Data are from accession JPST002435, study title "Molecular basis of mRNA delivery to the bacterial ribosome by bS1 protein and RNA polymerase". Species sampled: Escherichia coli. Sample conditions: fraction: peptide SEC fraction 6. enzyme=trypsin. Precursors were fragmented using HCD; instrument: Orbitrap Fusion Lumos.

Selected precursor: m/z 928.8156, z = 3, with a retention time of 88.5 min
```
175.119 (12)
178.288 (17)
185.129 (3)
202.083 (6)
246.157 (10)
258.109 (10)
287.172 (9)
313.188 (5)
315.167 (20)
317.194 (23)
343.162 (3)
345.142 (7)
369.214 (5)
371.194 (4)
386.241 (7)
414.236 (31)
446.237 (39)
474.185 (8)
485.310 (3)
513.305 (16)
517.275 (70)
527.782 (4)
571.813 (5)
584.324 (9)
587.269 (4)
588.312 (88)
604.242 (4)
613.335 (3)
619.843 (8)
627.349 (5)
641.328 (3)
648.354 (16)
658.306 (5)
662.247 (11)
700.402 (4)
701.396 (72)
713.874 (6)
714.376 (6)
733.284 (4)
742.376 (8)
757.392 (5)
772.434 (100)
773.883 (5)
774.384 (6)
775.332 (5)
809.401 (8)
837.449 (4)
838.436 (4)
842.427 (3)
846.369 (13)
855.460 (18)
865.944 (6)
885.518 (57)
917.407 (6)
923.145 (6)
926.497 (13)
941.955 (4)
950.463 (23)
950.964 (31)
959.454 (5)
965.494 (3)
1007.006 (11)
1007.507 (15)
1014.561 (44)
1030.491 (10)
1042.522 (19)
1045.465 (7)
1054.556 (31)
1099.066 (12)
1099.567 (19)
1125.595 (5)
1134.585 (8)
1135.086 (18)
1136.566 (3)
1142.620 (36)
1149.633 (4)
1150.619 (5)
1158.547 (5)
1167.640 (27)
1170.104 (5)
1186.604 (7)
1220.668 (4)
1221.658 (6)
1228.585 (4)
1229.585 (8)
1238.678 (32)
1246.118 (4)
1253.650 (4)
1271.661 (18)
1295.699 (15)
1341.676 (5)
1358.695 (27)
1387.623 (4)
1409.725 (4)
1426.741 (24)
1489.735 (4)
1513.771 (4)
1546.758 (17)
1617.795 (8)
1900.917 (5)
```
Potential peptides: {"SGGLVVNDIAQLAGMSEQEIALAAEAAR": 0.99}
Molecular formula: C117H198N34O42S; Calculated monoisotopic mass: 2783.4124 Da; Error: +4.5 ppm; Bonds covered: 25 of 27; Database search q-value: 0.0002; From protein: Dipeptidyl carboxypeptidase (dcp, P24171); Residues: 182-209; Taxon: Escherichia coli; Precursor neutral mass: 2783.425 Da
Fragment ions:
* 175.119 = y1
* 246.157 = y2
* 317.194 = y3
* 446.237 = y4
* 517.275 = y5
* 588.312 = y6
* 701.396 = y7
* 772.434 = y8
* 885.518 = y9
* 1014.561 = y10
* 1142.620 = y11
* 571.813 = y11++
* 1271.661 = y12
* 1358.695 = y13
* 1489.735 = y14
* 1546.758 = y15
* 773.883 = y15++
* 1617.795 = y16
* 809.401 = y16++
* 865.944 = y17++
* 965.494 = y19++
* 1136.566 = y22++
* 202.083 = b3
* 315.167 = b4
* 414.236 = b5
* 513.305 = b6
* 627.349 = b7
* 742.376 = b8
* 855.460 = b9
* 926.497 = b10
* 1054.556 = b11
* 1167.640 = b12
* 1238.678 = b13
* 1295.699 = b14
* 1426.741 = b15
* 1513.771 = b16
* 1125.595 = y11-NH3
* 1253.650 = y12-H2O
* 1341.676 = y13-NH3
* 837.449 = b9-H2O
* 838.436 = b9-NH3
* 1149.633 = b12-H2O
* 1150.619 = b12-NH3
* 1220.668 = b13-H2O
* 1221.658 = b13-NH3
* 1409.725 = b15-NH3
* 287.172 = a4
* 386.241 = a5
* 485.310 = a6
* 714.376 = a8
* 923.145 = precursor-NH3+++
* 185.129 = IA internal
* 258.109 = EQ internal
* 313.188 = VVN internal
* 343.162 = NDI internal
* 345.142 = SEQ internal
* 371.194 = QEI internal
* 474.185 = SEQE internal
* 774.384 = y15++ iso1